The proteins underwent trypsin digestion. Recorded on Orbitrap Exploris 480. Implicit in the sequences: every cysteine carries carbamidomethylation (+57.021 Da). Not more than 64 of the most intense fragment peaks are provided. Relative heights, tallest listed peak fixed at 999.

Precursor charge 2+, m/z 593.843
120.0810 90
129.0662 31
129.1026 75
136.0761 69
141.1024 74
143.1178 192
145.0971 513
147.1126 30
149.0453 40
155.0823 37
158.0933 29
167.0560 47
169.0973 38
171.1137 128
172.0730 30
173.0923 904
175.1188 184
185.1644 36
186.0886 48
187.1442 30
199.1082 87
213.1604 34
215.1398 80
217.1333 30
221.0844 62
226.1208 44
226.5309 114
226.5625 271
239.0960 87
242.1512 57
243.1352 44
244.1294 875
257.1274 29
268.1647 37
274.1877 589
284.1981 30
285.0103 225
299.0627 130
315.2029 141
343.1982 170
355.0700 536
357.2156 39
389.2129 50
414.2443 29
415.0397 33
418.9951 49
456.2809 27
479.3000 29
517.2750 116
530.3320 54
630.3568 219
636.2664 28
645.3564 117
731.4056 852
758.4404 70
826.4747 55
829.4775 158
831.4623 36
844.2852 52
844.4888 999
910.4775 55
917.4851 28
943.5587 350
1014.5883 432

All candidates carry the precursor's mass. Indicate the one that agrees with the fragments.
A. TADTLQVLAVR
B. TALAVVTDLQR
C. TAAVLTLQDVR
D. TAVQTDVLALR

C.

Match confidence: 99%
Identified fragments:
ion	m/z
internal AV-CO	143.1178
a2	145.0971
b2-H2O	155.0823
y1-NH3	158.0933
internal AV	171.1137
b2	173.0923
y1	175.1188
internal VL-CO	185.1644
internal LT-CO	187.1442
internal VL	213.1604
internal LT	215.1398
b3-H2O	226.1208
internal LQ	242.1512
b3	244.1294
y2	274.1877
internal AVL	284.1981
a4	315.2029
b4	343.1982
y3	389.2129
b5	456.2809
y4	517.2750
y5	630.3568
y6	731.4056
y7-H2O	826.4747
y7	844.4888
y8	943.5587
y9	1014.5883